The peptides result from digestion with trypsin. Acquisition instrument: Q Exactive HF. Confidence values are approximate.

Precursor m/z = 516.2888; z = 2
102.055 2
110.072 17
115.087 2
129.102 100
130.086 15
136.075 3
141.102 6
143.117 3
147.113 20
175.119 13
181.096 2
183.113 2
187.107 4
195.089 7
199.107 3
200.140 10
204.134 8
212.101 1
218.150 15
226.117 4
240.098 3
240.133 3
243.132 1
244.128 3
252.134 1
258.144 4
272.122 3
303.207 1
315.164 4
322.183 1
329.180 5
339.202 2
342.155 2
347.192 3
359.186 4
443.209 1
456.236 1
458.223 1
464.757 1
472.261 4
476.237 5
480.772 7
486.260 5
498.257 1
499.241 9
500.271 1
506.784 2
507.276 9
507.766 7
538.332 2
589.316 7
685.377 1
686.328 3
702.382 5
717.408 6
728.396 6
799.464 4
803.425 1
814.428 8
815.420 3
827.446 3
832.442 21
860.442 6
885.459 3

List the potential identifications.
- AKDKLEEAK (99%)

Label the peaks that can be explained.
102.055: imm E, 129.102: y1-H2O, 130.086: y1-NH3, 147.113: y1, 183.113: b2-NH3, 200.140: b2, 218.150: y2, 315.164: b3, 329.180: y3-H2O, 347.192: y3, 443.209: int. LEEA, 458.223: y4-H2O, 472.261: y8-NH3^2, 476.237: y4, 480.772: y8^2, 500.271: int. KLEE, 507.276: prec-H2O^2, 538.332: b5-H2O, 589.316: y5, 685.377: b6, 717.408: y6, 814.428: b7, 815.420: y7-NH3, 832.442: y7, 885.459: b8

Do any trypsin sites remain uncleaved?
Yes: after K2 and K4 (2 in all).

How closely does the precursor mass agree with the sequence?
Calculated m/z: 516.2902; error: -2.7 ppm.

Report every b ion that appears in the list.
b2, b3, b6, b7 and b8.